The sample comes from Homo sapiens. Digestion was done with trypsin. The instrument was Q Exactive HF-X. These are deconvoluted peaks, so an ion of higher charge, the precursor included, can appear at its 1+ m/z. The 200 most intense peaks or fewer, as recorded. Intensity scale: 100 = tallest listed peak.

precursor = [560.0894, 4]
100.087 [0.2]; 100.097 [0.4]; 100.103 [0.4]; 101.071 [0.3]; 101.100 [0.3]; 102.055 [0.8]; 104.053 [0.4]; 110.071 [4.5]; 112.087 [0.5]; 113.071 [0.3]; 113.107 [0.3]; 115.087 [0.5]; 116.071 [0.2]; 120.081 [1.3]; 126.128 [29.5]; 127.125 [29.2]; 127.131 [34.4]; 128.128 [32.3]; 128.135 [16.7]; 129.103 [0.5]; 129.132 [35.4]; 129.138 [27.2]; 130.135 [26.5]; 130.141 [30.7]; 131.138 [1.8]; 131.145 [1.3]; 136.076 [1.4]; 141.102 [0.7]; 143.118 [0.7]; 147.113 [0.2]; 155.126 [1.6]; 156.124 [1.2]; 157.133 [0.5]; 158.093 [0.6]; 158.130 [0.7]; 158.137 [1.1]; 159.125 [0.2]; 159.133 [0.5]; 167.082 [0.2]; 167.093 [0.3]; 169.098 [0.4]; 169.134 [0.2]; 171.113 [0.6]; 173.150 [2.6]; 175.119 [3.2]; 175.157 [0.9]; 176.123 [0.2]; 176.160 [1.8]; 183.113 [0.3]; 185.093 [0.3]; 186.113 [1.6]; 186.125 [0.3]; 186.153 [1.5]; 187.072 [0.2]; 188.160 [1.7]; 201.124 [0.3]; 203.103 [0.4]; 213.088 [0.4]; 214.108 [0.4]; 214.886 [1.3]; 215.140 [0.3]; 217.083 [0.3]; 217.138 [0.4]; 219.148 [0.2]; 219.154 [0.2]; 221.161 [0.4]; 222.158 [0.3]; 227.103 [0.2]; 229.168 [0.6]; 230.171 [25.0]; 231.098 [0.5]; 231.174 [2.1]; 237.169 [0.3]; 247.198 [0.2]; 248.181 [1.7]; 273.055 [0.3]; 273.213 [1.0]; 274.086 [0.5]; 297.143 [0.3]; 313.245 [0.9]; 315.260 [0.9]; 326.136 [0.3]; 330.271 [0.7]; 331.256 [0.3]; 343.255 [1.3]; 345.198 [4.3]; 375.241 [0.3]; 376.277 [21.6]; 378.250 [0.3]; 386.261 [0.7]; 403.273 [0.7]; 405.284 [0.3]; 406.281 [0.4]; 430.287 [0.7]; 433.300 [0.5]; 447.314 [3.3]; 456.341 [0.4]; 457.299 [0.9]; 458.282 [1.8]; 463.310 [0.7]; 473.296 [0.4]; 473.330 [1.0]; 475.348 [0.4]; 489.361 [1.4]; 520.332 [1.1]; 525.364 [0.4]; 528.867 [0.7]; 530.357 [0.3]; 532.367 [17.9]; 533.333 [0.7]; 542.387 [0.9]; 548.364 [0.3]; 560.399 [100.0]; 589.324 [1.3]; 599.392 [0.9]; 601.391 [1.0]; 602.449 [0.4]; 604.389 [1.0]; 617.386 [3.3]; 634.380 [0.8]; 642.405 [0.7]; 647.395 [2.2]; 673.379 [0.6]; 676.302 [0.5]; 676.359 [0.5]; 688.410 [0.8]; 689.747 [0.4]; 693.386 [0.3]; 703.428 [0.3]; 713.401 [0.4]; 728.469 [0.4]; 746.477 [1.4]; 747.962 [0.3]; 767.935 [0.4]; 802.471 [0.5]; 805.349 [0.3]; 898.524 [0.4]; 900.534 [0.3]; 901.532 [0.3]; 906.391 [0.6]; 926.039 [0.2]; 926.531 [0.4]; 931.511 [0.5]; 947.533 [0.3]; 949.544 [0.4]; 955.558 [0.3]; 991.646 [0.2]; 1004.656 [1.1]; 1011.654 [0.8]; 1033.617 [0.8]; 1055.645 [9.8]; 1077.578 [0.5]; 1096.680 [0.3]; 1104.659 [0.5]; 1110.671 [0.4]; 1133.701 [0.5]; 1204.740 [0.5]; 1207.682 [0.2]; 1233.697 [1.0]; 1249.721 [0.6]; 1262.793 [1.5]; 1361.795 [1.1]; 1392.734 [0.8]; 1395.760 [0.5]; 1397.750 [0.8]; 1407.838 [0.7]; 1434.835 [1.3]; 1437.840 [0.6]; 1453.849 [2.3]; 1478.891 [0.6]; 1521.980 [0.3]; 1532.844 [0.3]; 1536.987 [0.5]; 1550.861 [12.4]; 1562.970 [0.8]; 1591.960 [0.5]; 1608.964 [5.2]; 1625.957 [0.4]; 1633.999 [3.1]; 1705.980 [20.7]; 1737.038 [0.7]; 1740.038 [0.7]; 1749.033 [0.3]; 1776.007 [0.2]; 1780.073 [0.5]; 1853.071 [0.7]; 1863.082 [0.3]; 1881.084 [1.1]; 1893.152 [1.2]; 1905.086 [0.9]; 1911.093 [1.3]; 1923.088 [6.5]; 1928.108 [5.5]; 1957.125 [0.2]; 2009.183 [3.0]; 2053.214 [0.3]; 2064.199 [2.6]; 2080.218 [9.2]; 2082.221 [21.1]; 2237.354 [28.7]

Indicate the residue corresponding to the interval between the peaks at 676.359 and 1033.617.
Here the gap is 357.258, a match for lysine (K) with a TMT 6/10/11-plex tag with its residue mass of 357.258.

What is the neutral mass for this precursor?
That works out to 2236.328 Da: (m/z − 1.00728) × 4.

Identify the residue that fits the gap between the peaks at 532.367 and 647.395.
That is a gap of 115.028, so it matches asparagine (N) with deamidation (residue mass 115.027).

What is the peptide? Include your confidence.
1. [TMT6plex]-DLMSK[TMT6plex]AEK[TMT6plex]N[Deamidated]GVK[TMT6plex], 0.99

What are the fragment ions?
102.055 = immonium E | 104.053 = immonium M | 126.128 = reporter ion | 127.125 = reporter ion | 127.131 = reporter ion | 128.128 = reporter ion | 128.135 = reporter ion | 129.132 = reporter ion | 129.138 = reporter ion | 130.135 = reporter ion | 130.141 = reporter ion | 131.138 = reporter ion | 131.145 = reporter ion | 230.171 = whole tag | 231.174 = whole tag isotope | 345.198 = b1 | 376.277 = y1 | 430.287 = a2 | 458.282 = b2 | 475.348 = y2 | 532.367 = y3 | 589.324 = b3 | 647.395 = y4 | 673.379 = int. AEK[TMT6plex]N[Deamidated] | 676.359 = b4 | 1004.656 = y5 | 1033.617 = b5 | 1104.659 = b6 | 1133.701 = y6 | 1204.740 = y7 | 1233.697 = b7 | 1705.980 = b9 | 1780.073 = y10 | 1893.152 = y11 | 2237.354 = p

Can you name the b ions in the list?
b1, b2, b3, b4, b5, b6, b7 and b9.

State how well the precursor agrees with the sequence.
With a calculated m/z of 560.0891, the error comes to +0.6 ppm.

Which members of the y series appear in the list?
y1, y2, y3, y4, y5, y6, y7, y10 and y11.